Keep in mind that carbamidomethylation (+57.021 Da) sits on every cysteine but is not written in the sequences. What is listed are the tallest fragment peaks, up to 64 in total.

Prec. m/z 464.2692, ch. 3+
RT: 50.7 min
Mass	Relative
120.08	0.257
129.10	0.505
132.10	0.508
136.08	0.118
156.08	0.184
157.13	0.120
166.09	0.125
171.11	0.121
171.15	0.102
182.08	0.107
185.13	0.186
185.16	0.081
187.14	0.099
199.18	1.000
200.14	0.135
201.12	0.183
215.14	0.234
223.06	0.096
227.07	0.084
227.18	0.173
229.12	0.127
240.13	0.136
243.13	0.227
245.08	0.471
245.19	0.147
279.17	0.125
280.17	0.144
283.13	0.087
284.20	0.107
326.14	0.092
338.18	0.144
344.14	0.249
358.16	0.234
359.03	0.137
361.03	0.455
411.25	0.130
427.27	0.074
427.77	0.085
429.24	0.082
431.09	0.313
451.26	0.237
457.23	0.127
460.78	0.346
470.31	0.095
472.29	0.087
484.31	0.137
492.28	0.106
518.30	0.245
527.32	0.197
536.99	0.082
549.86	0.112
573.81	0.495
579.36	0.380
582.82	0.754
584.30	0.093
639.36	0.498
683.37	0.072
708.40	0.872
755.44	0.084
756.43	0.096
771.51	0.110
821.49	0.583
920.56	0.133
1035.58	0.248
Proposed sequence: LLEDVIEKIRY
Confidence in the match: 0.99
Could also be: none close
Mods: none | Molecular formula: C64H107N15O19 | Precursor error: -0.7 ppm | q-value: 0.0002 | From protein: ATP-dependent DNA/RNA helicase DHX36 (DHX36, Q9H2U1) | Position in protein: 397-407 | Taxon: Homo sapiens | Order taken from the database: none
Annotated peaks:
182.08 y1
338.18 y2
451.26 y3
579.36 y4
708.40 y5
821.49 y6
411.25 y6^2+
920.56 y7
460.78 y7^2+
1035.58 y8
518.30 y8^2+
582.82 y9^2+
639.36 y10^2+
227.18 b2
573.81 y9-H2O^2+
199.18 a2
215.14 int. LE-CO
227.07 int. ED-H2O
243.13 int. LE
245.08 int. ED
326.14 int. EDV-H2O
344.14 int. EDV
358.16 int. LED
457.23 int. LEDV
484.31 int. IEKI
136.08 immonium Y

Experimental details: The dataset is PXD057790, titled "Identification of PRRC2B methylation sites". The sample analysed here came from Homo sapiens. The sample: strain: HEK 293T; extract: chymotrypsin digest. The protease used was chymotrypsin. Fragment spectra were generated by HCD and measured on Q Exactive.